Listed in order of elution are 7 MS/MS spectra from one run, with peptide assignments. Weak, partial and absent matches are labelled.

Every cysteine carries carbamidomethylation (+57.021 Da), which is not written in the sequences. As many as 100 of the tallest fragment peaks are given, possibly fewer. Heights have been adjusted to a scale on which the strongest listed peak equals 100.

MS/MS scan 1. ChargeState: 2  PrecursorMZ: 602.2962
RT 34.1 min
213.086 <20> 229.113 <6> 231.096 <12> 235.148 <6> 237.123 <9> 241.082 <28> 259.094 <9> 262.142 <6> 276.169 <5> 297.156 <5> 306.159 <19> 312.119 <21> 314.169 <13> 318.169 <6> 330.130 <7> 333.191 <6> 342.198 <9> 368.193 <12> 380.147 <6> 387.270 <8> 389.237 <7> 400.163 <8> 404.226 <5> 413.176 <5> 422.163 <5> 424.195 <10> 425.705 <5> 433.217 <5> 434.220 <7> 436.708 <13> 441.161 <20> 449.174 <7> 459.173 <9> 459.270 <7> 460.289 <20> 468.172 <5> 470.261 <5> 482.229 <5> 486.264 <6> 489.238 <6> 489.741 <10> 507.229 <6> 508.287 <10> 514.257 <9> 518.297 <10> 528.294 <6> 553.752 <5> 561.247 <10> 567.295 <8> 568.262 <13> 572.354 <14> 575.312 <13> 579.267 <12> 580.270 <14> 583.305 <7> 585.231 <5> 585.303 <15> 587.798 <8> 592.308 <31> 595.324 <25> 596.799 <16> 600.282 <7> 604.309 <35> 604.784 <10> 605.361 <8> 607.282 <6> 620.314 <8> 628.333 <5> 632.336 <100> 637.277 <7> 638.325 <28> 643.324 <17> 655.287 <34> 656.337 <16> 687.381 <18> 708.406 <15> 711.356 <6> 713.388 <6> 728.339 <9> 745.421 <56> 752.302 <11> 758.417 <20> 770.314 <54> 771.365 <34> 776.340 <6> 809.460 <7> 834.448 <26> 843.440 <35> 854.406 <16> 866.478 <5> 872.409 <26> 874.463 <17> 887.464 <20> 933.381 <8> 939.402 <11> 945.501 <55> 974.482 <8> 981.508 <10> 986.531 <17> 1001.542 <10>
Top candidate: [+42.0106]-SEAELGDALTR
Probability: 60%
Peak labels: 231.10 is a2; 241.08 is b2-H2O; 259.09 is b2; 276.17 is y2; 312.12 is b3-H2O; 314.17 is int AEL; 330.13 is b3; 441.16 is b4-H2O; 459.17 is b4; 460.29 is y4; 575.31 is y5; 632.34 is y6; 745.42 is y7; 874.46 is y8; 945.50 is y9

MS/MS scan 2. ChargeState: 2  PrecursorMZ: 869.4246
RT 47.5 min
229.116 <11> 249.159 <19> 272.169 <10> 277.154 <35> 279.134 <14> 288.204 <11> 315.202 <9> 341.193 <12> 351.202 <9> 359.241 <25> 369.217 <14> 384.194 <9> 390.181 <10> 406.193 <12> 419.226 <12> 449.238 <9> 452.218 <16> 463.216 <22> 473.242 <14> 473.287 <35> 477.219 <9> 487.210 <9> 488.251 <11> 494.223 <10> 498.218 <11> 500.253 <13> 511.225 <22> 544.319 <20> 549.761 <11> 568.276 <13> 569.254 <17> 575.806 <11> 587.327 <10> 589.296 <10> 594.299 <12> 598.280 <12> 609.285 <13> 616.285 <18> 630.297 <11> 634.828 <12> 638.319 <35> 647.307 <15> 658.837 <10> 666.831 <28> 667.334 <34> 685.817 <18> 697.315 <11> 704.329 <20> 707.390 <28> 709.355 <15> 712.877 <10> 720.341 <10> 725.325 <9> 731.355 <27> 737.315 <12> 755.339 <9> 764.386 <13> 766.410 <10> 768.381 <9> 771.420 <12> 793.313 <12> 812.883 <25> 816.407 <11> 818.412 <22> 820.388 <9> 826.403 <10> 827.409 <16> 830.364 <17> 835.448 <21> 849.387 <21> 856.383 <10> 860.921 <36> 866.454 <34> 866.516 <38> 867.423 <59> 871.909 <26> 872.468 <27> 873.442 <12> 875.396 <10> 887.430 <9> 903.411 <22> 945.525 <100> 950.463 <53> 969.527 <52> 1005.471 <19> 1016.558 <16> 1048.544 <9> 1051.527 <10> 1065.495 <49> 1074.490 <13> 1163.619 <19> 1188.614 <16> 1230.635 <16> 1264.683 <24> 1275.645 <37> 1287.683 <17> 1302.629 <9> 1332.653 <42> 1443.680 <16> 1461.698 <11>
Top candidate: LYEGPLDDQYANAIR
Probability: 99%
Modified residues: none
Bonds covered: 12 of 14
Protein: Elongation factor 2 (LOS1, Q9ASR1)
Residues: 354-368
Peak labels: 249.16 is a2; 277.15 is b2; 288.20 is y2; 359.24 is y3; 406.19 is b3; 463.22 is b4; 473.29 is y4; 544.32 is y5; 569.25 is int PLDDQ; 638.32 is y11++; 666.83 is y12++; 667.33 is y12++ isotope; 707.39 is y6; 731.36 is y13++; 812.88 is y14++; 818.41 is y7-NH3; 835.45 is y7; 860.92 is precursor-NH3++; 903.41 is b8; 950.46 is y8; 1065.50 is y9; 1275.65 is y11; 1332.65 is y12; 1443.68 is y13-H2O; 1461.70 is y13

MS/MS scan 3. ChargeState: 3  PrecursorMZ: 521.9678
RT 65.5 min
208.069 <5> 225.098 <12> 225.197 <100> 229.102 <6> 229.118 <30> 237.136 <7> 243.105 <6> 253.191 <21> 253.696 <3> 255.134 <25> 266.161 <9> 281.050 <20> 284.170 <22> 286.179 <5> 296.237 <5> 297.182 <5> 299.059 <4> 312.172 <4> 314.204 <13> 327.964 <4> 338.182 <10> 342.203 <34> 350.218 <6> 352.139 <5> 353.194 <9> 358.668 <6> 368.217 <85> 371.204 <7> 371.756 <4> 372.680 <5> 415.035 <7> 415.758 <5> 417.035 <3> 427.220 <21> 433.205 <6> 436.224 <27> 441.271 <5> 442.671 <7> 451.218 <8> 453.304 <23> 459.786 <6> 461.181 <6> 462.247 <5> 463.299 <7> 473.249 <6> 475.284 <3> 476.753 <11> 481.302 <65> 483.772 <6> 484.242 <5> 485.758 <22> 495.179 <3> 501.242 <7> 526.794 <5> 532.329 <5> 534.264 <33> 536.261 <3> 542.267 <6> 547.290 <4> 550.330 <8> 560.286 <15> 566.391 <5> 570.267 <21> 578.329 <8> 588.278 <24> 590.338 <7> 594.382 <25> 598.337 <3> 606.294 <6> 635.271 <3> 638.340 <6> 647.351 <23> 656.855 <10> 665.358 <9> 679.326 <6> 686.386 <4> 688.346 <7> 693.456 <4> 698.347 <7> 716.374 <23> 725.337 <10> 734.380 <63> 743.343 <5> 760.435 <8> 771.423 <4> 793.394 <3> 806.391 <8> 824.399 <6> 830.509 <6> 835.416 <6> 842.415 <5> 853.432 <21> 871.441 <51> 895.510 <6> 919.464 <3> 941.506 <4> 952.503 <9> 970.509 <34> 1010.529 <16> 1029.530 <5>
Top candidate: [+26.0157]-LLDLIVHSLYSHK
Probability: 90%
Modified residues: an acetaldehyde adduct on the N-terminus
Bonds covered: 10 of 12
Peak labels: 225.10 is int HS; 225.20 is a2; 229.12 is int LD; 237.14 is int VH; 253.19 is b2; 266.16 is y2-H2O; 284.17 is y2; 338.18 is int HSL; 342.20 is int LDL; 350.22 is int IVH; 353.19 is y3-H2O; 368.22 is b3; 371.20 is y3; 415.76 is b7++; 427.22 is y7-H2O++; 436.22 is y7++; 441.27 is int DLIV; 451.22 is int SLYS; 453.30 is a4; 463.30 is int LIVH; 476.75 is y8-H2O++; 481.30 is b4; 485.76 is y8++; 501.24 is int HSLY; 534.26 is y4; 566.39 is a5; 594.38 is b5; 647.35 is y5; 693.46 is b6; 716.37 is y6-H2O; 734.38 is y6; 830.51 is b7; 853.43 is y7-H2O; 871.44 is y7; 952.50 is y8-H2O; 970.51 is y8

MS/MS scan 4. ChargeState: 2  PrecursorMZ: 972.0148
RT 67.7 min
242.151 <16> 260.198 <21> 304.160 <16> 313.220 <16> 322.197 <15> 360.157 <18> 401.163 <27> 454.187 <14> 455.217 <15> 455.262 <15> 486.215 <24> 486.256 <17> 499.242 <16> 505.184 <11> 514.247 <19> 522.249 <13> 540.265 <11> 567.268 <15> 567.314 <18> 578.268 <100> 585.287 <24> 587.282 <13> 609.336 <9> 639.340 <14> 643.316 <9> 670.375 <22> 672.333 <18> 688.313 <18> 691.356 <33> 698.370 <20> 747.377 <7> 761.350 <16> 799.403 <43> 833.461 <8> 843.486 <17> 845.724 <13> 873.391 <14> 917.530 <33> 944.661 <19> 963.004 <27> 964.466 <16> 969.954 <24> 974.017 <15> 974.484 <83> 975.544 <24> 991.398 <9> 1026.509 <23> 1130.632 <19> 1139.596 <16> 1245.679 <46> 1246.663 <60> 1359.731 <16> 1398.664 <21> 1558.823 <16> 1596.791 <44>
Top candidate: IDGVEALN[+0.9840]NVLLIGMTNR
Probability: 98%
Modified residues: deamidation on N8
Bonds covered: 9 of 17
Peak labels: 401.16 is int DGVE; 486.26 is a5; 514.25 is b5; 567.27 is b6-H2O; 578.27 is y5; 585.29 is b6; 670.38 is a7; 691.36 is y6; 698.37 is b7; 917.53 is y8; 963.00 is precursor-H2O++; 1026.51 is b10; 1130.63 is y10; 1139.60 is b11; 1245.68 is y11; 1558.82 is y14

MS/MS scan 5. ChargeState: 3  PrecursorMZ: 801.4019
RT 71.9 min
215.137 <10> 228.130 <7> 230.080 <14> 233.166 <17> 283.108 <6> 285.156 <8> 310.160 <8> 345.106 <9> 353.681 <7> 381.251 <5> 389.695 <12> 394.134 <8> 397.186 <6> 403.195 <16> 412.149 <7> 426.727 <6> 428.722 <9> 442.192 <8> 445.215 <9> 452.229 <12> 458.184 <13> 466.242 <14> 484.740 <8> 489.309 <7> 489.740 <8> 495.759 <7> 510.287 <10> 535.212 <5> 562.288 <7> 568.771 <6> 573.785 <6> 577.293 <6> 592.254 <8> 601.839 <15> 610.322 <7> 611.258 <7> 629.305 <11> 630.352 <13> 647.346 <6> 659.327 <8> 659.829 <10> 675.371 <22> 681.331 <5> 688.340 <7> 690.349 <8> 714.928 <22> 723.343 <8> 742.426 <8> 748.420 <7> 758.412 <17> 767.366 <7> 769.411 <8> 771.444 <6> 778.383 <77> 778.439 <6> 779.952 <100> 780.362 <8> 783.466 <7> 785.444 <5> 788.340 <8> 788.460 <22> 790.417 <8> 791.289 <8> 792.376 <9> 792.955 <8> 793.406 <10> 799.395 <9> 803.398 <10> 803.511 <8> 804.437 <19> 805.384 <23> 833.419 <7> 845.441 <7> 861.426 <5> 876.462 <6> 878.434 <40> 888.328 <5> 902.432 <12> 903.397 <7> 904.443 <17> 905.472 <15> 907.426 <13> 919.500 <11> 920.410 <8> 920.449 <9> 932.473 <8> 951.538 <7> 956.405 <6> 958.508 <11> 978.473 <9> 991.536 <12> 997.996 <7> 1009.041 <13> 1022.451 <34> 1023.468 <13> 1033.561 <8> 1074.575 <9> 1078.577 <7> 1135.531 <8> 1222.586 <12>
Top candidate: LFETALLTSGFSLDEPNTFGSR
Probability: 99%
Modified residues: none
Bonds covered: 10 of 21
Peak labels: 233.17 is a2; 389.70 is y7++; 442.19 is int EPNT; 445.22 is y8-H2O++; 466.24 is y4; 562.29 is b5; 675.37 is b6; 681.33 is y6; 778.38 is y7; 788.46 is b7; 907.43 is y8; 998.00 is y19-H2O++; 1022.45 is y9; 1033.56 is b10; 1135.53 is y10

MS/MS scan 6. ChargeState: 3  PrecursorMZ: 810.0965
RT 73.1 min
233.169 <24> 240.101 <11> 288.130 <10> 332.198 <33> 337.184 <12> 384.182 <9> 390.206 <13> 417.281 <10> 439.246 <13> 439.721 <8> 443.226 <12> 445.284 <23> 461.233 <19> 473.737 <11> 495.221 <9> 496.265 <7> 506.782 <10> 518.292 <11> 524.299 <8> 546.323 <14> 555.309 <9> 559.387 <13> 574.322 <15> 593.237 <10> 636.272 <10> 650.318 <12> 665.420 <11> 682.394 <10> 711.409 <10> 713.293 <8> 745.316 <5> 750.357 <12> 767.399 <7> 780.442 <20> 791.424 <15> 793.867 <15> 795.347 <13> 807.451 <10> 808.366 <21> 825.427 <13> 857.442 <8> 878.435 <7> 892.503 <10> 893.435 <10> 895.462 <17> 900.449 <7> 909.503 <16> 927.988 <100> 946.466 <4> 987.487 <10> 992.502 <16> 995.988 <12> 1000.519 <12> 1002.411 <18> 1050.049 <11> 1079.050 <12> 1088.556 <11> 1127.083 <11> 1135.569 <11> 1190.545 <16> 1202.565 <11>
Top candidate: ALFIEPDLLLLDEPTNHLDLH
Probability: 90%
Modified residues: none
Bonds covered: 6 of 20
Peak labels: 332.20 is b3; 384.18 is y3; 445.28 is b4; 473.74 is y8++; 574.32 is b5; 665.42 is int PDLLLL; 927.99 is y16++; 946.47 is y8; 992.50 is y17++; 1190.55 is y10

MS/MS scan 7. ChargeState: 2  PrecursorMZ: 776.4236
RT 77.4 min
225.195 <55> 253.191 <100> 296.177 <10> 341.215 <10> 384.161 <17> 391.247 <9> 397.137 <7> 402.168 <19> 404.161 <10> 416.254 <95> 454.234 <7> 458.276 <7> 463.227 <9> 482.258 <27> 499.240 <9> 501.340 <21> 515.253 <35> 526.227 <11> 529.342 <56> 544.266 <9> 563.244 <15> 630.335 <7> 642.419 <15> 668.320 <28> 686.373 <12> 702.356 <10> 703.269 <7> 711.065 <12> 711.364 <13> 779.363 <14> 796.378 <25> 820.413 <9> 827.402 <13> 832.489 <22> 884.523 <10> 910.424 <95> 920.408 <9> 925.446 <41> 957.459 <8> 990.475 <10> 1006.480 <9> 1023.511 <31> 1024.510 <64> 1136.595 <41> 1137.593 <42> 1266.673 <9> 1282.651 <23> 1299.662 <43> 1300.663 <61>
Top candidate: [+26.0157]-LLYLLNQGESFTK
Probability: 85%
Modified residues: an acetaldehyde adduct on the N-terminus
Bonds covered: 7 of 12
Protein: Coatomer subunit gamma (At4g34450, Q0WW26)
Residues: 53-65
Peak labels: 225.20 is a2; 253.19 is b2; 341.22 is int LLN; 416.25 is b3; 482.26 is y4; 501.34 is a4; 529.34 is b4; 642.42 is b5; 668.32 is y6; 779.36 is y7-NH3; 796.38 is y7; 884.52 is b7; 910.42 is y8; 1006.48 is y9-NH3; 1023.51 is y9; 1136.60 is y10; 1137.59 is y10 isotope; 1282.65 is y11-NH3; 1299.66 is y11; 1300.66 is y11 isotope

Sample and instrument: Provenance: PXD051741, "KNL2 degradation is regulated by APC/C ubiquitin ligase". Sample: Arabidopsis thaliana. Sample details: extract: IgG bead affinity purification, in-gel tryptic digest. Proteins were proteolysed with trypsin. Acquired on maXis.